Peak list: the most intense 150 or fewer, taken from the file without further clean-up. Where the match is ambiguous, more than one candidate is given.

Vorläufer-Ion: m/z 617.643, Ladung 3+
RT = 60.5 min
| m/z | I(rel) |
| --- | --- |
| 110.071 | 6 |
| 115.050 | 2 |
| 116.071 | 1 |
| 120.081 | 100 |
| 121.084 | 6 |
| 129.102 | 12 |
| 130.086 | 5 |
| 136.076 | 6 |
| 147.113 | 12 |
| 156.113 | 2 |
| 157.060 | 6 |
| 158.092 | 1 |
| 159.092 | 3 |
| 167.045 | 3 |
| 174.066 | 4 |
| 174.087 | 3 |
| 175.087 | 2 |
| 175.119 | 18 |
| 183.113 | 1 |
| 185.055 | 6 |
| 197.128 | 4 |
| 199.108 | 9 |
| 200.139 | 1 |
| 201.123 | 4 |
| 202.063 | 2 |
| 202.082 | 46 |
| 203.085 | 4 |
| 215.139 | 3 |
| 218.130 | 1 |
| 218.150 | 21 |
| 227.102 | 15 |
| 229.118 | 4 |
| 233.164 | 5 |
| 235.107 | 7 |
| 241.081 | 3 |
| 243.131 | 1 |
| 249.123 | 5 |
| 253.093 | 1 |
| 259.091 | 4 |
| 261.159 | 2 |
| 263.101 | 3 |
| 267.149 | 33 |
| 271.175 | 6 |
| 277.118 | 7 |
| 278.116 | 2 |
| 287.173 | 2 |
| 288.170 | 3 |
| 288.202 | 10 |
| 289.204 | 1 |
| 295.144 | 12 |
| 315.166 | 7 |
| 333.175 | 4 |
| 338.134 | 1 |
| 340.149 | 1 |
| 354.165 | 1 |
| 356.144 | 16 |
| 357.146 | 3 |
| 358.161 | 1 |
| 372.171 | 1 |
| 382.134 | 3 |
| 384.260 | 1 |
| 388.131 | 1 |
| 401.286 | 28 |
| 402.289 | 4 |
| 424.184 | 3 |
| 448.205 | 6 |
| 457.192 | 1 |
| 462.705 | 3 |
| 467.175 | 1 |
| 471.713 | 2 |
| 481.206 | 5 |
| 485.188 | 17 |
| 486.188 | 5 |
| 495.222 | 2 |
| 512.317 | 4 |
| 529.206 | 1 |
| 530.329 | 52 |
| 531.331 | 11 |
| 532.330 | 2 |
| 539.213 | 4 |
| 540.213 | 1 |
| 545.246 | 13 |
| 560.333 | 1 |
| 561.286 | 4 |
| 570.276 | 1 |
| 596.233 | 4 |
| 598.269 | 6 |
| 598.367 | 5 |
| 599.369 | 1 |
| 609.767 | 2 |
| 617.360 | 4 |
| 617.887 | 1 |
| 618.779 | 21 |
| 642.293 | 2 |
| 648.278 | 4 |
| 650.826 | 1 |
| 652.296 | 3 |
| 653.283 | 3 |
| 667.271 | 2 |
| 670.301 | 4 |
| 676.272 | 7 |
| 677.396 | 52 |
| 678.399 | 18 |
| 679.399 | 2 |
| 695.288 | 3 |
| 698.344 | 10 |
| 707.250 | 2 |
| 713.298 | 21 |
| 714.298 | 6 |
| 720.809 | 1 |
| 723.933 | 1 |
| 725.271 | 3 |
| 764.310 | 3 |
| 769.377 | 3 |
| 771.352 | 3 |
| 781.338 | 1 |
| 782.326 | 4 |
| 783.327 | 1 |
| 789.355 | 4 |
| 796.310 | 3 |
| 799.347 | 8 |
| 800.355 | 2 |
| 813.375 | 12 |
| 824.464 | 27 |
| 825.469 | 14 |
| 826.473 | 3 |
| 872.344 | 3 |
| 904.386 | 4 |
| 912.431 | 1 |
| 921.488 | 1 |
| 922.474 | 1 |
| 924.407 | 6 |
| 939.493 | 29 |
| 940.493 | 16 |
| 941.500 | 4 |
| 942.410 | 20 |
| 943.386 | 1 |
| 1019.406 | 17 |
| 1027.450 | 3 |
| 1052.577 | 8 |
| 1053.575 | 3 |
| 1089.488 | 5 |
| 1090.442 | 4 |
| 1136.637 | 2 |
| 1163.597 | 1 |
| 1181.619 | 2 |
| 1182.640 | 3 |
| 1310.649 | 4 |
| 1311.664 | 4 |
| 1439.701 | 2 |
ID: SNLPEEELDFFEILR
Match confidence: 99%
Mods: none | Elemental formula: C84H127N19O28 | Matched intensity: 69% | Cleavages seen: 13 of 14 | Taxon: Homo sapiens | Observed mass: 1849.907 Da
Peak annotations:
ion	m/z
imm F	120.081
imm F 13C	121.084
y1-NH3	158.092
a2	174.087
y1	175.119
b2-NH3	185.055
internal-PE-CO	199.108
internal-LD-CO	201.123
b2	202.082
b2 13C	203.085
internal-EL-CO	215.139
internal-PE	227.102
internal-LD	229.118
internal-DF-CO	235.107
internal-EE-H2O	241.081
internal-EL	243.131
internal-FE-CO	249.123
internal-EE	259.091
internal-DF	263.101
internal-FF-CO	267.149
y2-NH3	271.175
internal-FE	277.118
a3	287.173
y2	288.202
y2 13C	289.204
internal-FF	295.144
b3	315.166
internal-PEE-H2O	338.134
internal-ELD-H2O	340.149
internal-PEE	356.144
internal-PEE 13C	357.146
internal-ELD	358.161
y3-NH3	384.260
internal-EEE	388.131
y3	401.286
y3 13C	402.289
internal-FFE	424.184
internal-PEEE	485.188
internal-PEEE 13C	486.188
y4-H2O	512.317
y4	530.329
y4 13C	531.331
y4 13C2	532.330
internal-DFFE	539.213
internal-DFFE 13C	540.213
internal-PEEEL	598.269
b6-H2O	652.296
b6	670.301
y5	677.396
y5 13C	678.399
y5 13C2	679.399
internal-PEEELD	713.298
internal-PEEELD 13C	714.298
a7	771.352
b7-H2O	781.338
b7-NH3	782.326
b7-NH3 13C	783.327
b7	799.347
b7 13C	800.355
y6	824.464
y6 13C	825.469
y6 13C2	826.473
b8	912.431
y7-H2O	921.488
y7-NH3	922.474
y7	939.493
y7 13C	940.493
y7 13C2	941.500
b9	1027.450
y8	1052.577
y8 13C	1053.575
y9-H2O	1163.597
y9	1181.619
y10	1310.649
y10 13C	1311.664
y11	1439.701

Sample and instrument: The sample material stems from Homo sapiens. Fragmentation technique: HCD.